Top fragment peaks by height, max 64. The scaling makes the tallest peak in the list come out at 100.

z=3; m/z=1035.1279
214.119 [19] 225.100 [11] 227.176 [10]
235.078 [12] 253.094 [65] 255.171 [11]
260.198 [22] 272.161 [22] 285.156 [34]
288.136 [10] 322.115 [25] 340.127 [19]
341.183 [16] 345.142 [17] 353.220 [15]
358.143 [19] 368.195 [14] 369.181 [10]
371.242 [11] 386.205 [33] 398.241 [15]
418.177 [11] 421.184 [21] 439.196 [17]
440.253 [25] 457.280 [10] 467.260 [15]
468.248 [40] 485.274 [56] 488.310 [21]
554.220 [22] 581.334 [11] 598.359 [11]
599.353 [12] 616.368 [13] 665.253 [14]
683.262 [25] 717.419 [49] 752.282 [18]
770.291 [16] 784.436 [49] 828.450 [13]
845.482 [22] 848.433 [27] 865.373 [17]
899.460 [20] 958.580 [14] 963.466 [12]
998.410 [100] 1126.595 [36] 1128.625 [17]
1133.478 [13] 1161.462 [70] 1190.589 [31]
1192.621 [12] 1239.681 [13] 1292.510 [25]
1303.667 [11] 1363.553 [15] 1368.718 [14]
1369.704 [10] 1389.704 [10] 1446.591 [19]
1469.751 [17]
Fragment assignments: 225.100 is a2, 227.176 is int II, 235.078 is int M[Oxidation]S, 253.094 is b2, 260.198 is y2, 288.136 is int TW, 322.115 is b3-H2O, 340.127 is b3, 345.142 is int TQD, 421.184 is b4-H2O, 439.196 is b4, 488.310 is y4, 554.220 is b5, 598.359 is y5-H2O, 616.368 is y5, 665.253 is b6-H2O, 683.262 is b6, 717.419 is y6, 752.282 is b7-H2O, 770.291 is b7, 828.450 is y7-NH3, 845.482 is y7, 865.373 is b8-H2O, 998.410 is b9, 1128.625 is y10-CH4SO, 1133.478 is a10, 1161.462 is b10, 1192.621 is y10, 1292.510 is b11, 1363.553 is b12, 1389.704 is y12-CH4SO, 1446.591 is b13-H2O
Proposed peptide: DHSVDESLDYMATWNM[Oxidation]SM[Oxidation]LQTQDIIK
Est. probability: 0.99
Elemental formula: C131H203N33O48S3 | Theoretical neutral mass: 3102.3620 Da | Share of listed intensity explained: 54% | Cleavages seen: 16 of 25 | Protein's organism: Mus musculus | Order taken from the database: D1-H2, L8-D9, T13-M16, S17-L19, D23-I24, I25-K26

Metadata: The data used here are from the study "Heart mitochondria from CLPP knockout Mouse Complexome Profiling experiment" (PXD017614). The sample comes from Mus musculus. Sample details: material: heart mitochondria; extract: digitonin, BN-PAGE gel slices. Protein digestion was performed with trypsin. Analysis was carried out on Q Exactive. These are deconvoluted peaks, so an ion of higher charge, the precursor included, can appear at its 1+ m/z.